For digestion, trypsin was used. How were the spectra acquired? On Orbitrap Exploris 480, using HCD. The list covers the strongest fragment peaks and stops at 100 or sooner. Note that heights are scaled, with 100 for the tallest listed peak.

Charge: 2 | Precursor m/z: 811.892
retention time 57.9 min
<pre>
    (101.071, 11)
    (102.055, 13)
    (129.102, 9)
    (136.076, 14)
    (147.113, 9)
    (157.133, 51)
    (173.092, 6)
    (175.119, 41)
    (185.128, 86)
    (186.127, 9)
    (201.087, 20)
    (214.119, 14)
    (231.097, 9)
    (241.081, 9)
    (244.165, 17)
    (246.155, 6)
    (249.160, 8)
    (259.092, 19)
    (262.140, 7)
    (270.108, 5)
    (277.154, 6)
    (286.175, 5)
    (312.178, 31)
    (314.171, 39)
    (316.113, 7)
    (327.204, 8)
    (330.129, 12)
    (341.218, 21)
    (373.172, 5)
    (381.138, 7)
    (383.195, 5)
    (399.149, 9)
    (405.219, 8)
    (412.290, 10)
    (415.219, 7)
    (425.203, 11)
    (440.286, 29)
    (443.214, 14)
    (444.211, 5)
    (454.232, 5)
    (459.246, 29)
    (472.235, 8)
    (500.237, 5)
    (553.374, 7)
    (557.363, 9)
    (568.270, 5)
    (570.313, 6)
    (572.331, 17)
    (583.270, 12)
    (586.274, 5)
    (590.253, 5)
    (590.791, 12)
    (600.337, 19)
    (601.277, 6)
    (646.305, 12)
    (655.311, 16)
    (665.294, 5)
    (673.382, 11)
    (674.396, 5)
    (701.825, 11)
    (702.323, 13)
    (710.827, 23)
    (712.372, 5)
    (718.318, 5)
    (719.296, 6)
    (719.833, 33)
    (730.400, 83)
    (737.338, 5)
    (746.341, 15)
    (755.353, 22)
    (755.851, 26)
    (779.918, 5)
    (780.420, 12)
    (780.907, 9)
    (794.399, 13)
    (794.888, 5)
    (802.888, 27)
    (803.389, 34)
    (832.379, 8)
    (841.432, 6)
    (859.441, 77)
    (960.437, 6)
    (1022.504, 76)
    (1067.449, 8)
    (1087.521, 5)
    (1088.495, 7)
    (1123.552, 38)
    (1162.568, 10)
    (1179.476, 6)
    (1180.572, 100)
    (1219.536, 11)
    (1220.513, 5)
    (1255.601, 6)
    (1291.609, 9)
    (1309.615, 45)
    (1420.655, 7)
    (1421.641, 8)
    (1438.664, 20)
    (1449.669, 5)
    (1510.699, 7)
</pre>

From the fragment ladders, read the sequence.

Converting the precursor at m/z 811.892 (2+) to neutral mass gives 1621.769 Da.

y series, C-terminal residue first, counted from water plus a proton (19.018):
y1 175.119: +156.101 = R
y2 312.178: +137.059 = H
y3 459.246: +147.068 = F
y4 572.331: +113.085 = L/I
y5 673.382: +101.051 = T
y6 730.400: +57.018 = G
y7 859.441: +129.041 = E
y8 1022.504: +163.063 = Y
y9 1123.552: +101.048 = T
y10 1180.572: +57.020 = G
y11 1309.615: +129.043 = E
y12 1438.664: +129.049 = E
Gap between the last y ion and the whole peptide (MH+): 184.11 = a gap that could be A + L/I

b fragments, read from the N-terminus, starting with one proton (1.007):
b2 185.128: +184.121 = a gap that could be A + L/I
b3 314.171: +129.043 = E
b4 443.214: +129.043 = E
b5 500.237: +57.023 = G
b6 601.277: +101.040 = T

Partial sequence: (184.121 Da)EEGTYEGTLFHR. Each L may be isoleucine.

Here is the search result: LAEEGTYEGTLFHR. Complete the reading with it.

184.121 = LA (calculated 184.121)
The whole peptide comes to 1621.774 Da, against 1621.769 measured.

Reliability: confident, 99%
Matched peaks:
mz,ion
102.055,immonium E
136.076,immonium Y
157.133,a2
173.092,AE-CO internal
175.119,y1
185.128,b2
201.087,AE internal
231.097,EE-CO internal
241.081,EE-H2O internal
259.092,EE internal
286.175,a3
312.178,y2
314.171,b3
316.113,EEG internal
330.129,AEE internal
415.219,a4
425.203,b4-H2O
443.214,b4
459.246,y3
500.237,b5
572.331,y4
583.270,b6-H2O
590.791,y10²⁺
601.277,b6
646.305,y11-H2O²⁺
655.311,y11²⁺
673.382,y5
710.827,y12-H2O²⁺
719.833,y12²⁺
730.400,y6
746.341,b7-H2O
755.353,y13²⁺
755.851,y13²⁺+i
802.888,parent-H2O²⁺
803.389,parent-H2O²⁺+i
841.432,y7-H2O
859.441,y7
1022.504,y8
1123.552,y9
1162.568,y10-H2O
1180.572,y10
1291.609,y11-H2O
1309.615,y11
1420.655,y12-H2O
1421.641,y12-NH3
1438.664,y12